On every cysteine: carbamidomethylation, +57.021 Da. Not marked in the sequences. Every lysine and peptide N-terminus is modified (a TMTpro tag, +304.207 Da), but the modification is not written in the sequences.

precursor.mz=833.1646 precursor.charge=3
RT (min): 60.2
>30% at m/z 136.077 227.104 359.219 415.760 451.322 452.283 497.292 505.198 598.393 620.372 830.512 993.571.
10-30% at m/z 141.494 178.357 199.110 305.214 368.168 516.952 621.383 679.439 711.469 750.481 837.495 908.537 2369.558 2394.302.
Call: FPAPLYVGEVVLASAEVK
Confidence: 99%
Could also be: n/a
Modifications: only the fixed ones | Chemical formula: C106[13C]14H191N21[15N]4O31 | Monoisotopic mass: 2496.4489 Da | Precursor mass error: +9.2 ppm | Bonds covered: 9 of 17 | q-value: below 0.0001 | From protein: Hydroxyacyl-thioester dehydratase type 2 (Rpp14, J3QMX0) | Residues: 104-121 | Taxon: Mus musculus | Residues whose order the peaks leave open: P2-A3, P4-L5, V7-L12, E16-V17
Assignments: 136.077 -> Y immonium; 305.214 -> cleaved tag; 451.322 -> y1; 452.283 -> b1; 620.372 -> b3; 679.439 -> y3; 750.481 -> y4; 830.512 -> b5; 837.495 -> y5; 908.537 -> y6; 993.571 -> b6

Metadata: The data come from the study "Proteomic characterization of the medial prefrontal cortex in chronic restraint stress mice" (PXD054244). The origin of the sample is Mus musculus. Experimental condition: material: medial prefrontal cortex. Peptides were produced with trypsin as the protease. Instrument of acquisition: Orbitrap Fusion Lumos.